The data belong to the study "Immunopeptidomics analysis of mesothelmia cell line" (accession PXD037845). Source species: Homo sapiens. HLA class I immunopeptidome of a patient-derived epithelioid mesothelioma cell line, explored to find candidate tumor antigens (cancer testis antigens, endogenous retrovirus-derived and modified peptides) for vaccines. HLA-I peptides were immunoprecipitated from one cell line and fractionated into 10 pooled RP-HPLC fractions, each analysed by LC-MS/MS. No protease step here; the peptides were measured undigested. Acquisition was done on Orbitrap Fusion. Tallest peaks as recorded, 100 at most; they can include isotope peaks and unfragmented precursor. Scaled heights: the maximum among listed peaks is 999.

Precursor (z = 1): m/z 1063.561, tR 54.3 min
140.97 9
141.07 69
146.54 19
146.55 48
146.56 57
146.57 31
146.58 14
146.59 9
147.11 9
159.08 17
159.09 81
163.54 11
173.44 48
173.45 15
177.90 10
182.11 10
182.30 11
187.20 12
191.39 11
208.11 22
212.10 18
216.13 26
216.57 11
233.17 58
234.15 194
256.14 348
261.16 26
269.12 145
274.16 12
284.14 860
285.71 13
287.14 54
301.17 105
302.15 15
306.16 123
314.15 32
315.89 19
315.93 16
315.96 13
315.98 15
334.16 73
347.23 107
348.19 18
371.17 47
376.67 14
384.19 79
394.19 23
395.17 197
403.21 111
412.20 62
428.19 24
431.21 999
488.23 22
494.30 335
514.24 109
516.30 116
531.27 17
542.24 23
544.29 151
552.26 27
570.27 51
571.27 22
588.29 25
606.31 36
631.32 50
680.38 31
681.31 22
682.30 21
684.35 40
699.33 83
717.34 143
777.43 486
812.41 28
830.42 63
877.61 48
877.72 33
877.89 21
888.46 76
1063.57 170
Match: GTQPWFISK - near certain
Formula: C51H74N12O13
Matched intensity: 51%
Bond coverage: 7 of 8
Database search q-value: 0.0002
From protein: Myosin light chain kinase, smooth muscle (MYLK, Q15746)
Species: Homo sapiens
Order taken from the database: G1-T2
Marked peaks:
147.11,y1+
159.08,b2+
159.09,imm W
216.13,y2-H2O+
234.15,y2+
287.14,b3+
347.23,y3+
348.19,internal FIS
384.19,b4+
412.20,internal QPW
431.21,internal PWF
494.30,y4+
544.29,internal PWFI
552.26,b5-H2O+
570.27,b5+
571.27,b5+ 13C
631.32,internal PWFIS
680.38,y5+
699.33,b6-H2O+
717.34,b6+
777.43,y6+
812.41,b7-H2O+
830.42,b7+
888.46,y7-NH3+
1063.57,parent+